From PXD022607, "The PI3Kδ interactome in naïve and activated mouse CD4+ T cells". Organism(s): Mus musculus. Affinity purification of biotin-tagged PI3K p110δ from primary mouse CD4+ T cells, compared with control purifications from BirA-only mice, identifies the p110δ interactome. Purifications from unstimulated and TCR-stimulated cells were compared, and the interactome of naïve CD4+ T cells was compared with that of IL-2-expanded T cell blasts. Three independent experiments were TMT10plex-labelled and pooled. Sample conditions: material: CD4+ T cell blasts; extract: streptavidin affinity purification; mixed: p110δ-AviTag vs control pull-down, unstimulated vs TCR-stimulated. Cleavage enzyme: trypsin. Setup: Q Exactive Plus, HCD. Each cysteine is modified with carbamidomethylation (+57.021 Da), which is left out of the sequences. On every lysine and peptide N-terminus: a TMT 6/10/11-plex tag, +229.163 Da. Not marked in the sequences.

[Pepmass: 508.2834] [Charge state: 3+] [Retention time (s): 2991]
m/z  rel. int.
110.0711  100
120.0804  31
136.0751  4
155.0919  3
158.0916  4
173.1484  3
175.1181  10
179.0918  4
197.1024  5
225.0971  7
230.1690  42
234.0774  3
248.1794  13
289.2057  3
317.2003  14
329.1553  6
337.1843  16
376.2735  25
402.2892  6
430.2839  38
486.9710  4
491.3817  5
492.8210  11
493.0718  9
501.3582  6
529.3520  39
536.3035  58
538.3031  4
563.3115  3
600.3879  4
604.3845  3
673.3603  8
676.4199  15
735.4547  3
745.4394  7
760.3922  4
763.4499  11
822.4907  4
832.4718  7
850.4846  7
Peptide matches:
  SLVFSSHCK (prob. 0.99)
Mods: only the fixed ones; Formula: C62[13C]8H113N15[15N]2O18S; Calculated mass: 1521.8379 Da; Cleavages seen: 8 of 8; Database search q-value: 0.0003; Protein match: Chromatin-remodeling ATPase INO80 (Ino80, Q6ZPV2); Residues: 973-981; Neutral mass: 1521.828 Da; Order taken from the database: none
Explained peaks:
H immonium	110.0711
F immonium	120.0804
internal SH-CO	197.1024
internal SH	225.0971
whole tag	230.1690
a1+	289.2057
b1+	317.2003
y3++	337.1843
y1+	376.2735
a2+	402.2892
b2+	430.2839
a3+	501.3582
b3+	529.3520
y2+	536.3035
y3+	673.3603
b4+	676.4199
a5+	735.4547
b5-H2O+	745.4394
y4+	760.3922
b5+	763.4499
a6+	822.4907
b6-H2O+	832.4718
b6+	850.4846